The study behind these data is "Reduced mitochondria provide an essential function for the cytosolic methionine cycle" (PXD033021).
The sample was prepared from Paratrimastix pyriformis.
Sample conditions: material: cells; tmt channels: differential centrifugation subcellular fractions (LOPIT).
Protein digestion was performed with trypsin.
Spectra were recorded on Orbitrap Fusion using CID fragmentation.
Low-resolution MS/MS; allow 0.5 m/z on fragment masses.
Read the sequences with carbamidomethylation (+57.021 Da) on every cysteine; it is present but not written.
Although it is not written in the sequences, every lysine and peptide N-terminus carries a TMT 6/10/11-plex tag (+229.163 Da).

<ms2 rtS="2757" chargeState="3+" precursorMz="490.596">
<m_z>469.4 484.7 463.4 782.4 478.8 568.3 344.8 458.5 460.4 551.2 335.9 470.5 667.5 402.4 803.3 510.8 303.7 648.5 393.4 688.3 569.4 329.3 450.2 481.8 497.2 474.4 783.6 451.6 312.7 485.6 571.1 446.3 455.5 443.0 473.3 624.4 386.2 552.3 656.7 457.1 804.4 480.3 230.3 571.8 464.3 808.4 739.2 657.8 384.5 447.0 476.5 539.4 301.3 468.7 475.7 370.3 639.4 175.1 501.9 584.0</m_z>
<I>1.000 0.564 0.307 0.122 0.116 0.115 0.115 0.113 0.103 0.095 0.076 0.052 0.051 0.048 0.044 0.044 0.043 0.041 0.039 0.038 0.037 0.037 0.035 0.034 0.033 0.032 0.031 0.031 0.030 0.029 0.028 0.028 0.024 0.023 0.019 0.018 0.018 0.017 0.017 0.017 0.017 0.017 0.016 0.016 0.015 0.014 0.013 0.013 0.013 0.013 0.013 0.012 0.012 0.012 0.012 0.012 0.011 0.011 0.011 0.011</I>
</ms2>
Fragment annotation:
y3 450.2
y4 551.2
y5 688.3
y5++ 344.8
y6 803.3
y6++ 402.4
b1 329.3
b3 497.2
b4 568.3
b5 667.5
b6 782.4
b7++ 460.4
b8++ 510.8
b10++ 648.5
a3 469.4
p-H2O+++ 484.7
y4 13C 552.3
b4 13C 569.4
b6 13C 783.6
y6 13C 804.4
Candidate: VPAAVDHTM[Oxidation]QR - 99%
Chemical formula: C59[13C]4H105N18[15N]O19S
Bonds covered: 8 of 10
Observed mass: 1468.766 Da